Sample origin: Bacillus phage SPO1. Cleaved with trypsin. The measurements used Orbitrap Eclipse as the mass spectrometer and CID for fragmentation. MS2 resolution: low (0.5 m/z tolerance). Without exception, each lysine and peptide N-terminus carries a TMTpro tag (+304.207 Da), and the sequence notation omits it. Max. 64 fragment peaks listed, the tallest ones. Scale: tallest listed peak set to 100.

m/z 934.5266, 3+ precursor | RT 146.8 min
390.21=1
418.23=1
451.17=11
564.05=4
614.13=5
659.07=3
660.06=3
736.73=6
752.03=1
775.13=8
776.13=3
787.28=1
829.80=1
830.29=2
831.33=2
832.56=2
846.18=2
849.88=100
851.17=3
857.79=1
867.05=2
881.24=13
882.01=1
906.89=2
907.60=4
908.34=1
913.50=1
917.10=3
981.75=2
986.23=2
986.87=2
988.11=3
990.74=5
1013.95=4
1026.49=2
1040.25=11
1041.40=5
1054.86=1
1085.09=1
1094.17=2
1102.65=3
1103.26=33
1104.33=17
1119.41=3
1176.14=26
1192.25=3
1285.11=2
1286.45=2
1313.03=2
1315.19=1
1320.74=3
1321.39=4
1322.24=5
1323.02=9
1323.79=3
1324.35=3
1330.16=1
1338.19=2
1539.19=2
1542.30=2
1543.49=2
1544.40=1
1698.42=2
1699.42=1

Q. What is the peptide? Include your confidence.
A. LLEDAAADPEKPISEYK
Chance of being right: 99%
Other contenders: nothing close

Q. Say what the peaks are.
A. 451.17: y1 +K | 614.13: y2 +Y | 1040.25: y6 | 736.73: y7++ +K | 849.88: y9++ +PE | 907.60: y10++ +D | 1013.95: y13++ +AAA | 1192.25: y16++ +LED | 775.13: b4 | 846.18: b5 +A | 917.10: b6 +A | 988.11: b7 +A | 1103.26: b8 +D | 881.24: b11++ +PEK | 1176.14: b16++ | 776.13: b4 iso1 | 1041.40: y6 iso1 | 1104.33: b8 iso1

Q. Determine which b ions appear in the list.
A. b4, b5, b6, b7, b8, b11 and b16.

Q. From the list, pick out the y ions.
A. y1, y2, y6, y7, y9, y10, y13 and y16.